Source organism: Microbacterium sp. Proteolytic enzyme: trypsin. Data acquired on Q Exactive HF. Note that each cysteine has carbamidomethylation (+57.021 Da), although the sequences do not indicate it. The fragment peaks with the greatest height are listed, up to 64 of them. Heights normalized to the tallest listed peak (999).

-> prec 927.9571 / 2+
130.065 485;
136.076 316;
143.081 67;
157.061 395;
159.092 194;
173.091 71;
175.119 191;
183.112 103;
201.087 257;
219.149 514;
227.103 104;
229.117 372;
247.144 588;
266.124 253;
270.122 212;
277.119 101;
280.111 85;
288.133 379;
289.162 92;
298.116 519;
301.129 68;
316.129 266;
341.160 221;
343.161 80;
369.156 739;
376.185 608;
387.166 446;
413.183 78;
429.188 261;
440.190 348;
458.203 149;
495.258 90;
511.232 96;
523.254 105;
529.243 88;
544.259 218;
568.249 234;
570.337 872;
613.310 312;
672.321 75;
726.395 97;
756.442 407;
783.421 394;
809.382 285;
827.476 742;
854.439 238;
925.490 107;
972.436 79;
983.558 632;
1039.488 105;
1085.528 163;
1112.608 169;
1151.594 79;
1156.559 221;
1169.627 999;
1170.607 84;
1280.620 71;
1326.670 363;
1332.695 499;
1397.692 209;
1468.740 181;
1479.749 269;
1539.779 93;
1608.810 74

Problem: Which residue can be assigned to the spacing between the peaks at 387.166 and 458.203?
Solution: Gap: 71.037 | Match: alanine (A) | Residue mass: 71.037

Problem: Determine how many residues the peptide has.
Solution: 17 residues.

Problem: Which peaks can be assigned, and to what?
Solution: y5 at 544.26 | y6 at 672.32 | y7 at 809.38 | y8 at 972.44 | y9 at 1085.53 | y10 at 1156.56 | y12 at 1326.67 | y13 at 1397.69 | y14 at 1468.74 | y15 at 1539.78 | b2 at 316.13 | b3 at 387.17 | b4 at 458.20 | b5 at 529.24 | y2-18 at 229.12 | y16-18(2+) at 854.44 | b2-18 at 298.12 | b3-18 at 369.16 | b4-18 at 440.19 | b5-18 at 511.23 | b6-18 at 568.25 | a2 at 288.13 | YHQ internal at 429.19 | imm(Y) at 136.08 | imm(W) at 159.09

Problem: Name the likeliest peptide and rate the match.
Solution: {"EWAAAGLALYHQPEAEV": 0.99}
Likely interfering peptide: FVEFYGEGVASVPLANR, 2+, precursor 927.97. Ions: y1 at 175.12 | b2 at 247.14 | y2 at 289.16 | b3 at 376.19 | b4 at 523.25 | y5 at 570.34 | y8 at 827.48 | y10 at 983.56 | y11 at 1112.61 | y12 at 1169.63 | y13 at 1332.70 | y14 at 1479.75 | y15 at 1608.81